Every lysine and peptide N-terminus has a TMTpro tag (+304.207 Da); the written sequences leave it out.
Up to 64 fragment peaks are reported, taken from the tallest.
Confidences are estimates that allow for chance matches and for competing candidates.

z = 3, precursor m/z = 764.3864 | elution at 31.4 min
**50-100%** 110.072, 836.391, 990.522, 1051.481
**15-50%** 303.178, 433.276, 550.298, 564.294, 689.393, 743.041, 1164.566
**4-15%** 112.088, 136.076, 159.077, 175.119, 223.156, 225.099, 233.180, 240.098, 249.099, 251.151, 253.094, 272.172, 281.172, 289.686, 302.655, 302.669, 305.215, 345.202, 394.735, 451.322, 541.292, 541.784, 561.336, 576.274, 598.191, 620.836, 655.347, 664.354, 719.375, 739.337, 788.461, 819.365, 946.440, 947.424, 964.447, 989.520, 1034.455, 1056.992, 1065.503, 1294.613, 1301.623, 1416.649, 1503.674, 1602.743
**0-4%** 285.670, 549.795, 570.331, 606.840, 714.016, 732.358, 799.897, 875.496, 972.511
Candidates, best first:
1. QQQVSDHISQPYGSEQR: firm
Mods: only the fixed ones
Formula: C90[13C]7H152N28[15N]2O34
Monoisotopic mass: 2290.1263 Da
Share of listed intensity explained: 76%
Bonds covered: 14 of 16
Source protein: Interleukin-6 receptor subunit beta (Il6st, Q00560)
Measured neutral mass: 2290.137 Da
Peak annotations: 110.072 -> immonium H, 1051.481 -> y9, 836.391 -> y7, 990.522 -> b6, 564.294 -> b7++, 1164.566 -> y10, 689.393 -> b3, 433.276 -> b1, 303.178 -> y2, 175.119 -> y1, 788.461 -> b4, 964.447 -> y8, 655.347 -> b9-H2O++, 136.076 -> immonium Y, 561.336 -> b2, 1301.623 -> y11, 664.354 -> b9++, 576.274 -> y5, 620.836 -> b8++, 1503.674 -> y13, 819.365 -> y7-NH3, 225.099 -> DH-CO internal, 947.424 -> y8-NH3, 253.094 -> DH internal, 223.156 -> HI-CO internal, 1034.455 -> y9-NH3, 946.440 -> y8-H2O, 305.215 -> intact tag, 251.151 -> HI internal, 719.375 -> b10-H2O++, 1416.649 -> y12, 1602.743 -> y14, 739.337 -> y6, 112.088 -> immonium R-NH3, 972.511 -> b6-H2O, 875.496 -> b5

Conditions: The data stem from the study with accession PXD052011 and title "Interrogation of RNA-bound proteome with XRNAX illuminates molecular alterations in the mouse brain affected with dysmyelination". The biological source of the sample is Mus musculus. Experimental condition: material: whole brain. Proteolysis: trypsin. MS instrument: Q Exactive HF-X | fragmentation: HCD.